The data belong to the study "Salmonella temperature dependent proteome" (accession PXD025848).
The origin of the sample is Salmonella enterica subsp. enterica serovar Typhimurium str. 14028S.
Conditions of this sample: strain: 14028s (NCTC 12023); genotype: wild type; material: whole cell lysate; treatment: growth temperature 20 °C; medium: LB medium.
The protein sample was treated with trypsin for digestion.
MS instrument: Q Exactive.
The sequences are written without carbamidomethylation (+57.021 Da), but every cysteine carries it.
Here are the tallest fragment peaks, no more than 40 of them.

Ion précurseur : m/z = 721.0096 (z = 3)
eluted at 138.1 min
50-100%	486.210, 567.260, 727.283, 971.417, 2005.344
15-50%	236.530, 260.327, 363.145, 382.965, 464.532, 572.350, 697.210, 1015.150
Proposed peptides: {"DAPVVLYVFADPFCPYCK": 0.60}
Observed mass: 2160.007 Da
Labelled peaks: 486.210: y7++, 727.283: y5+, 567.260: y4+, 971.417: y7+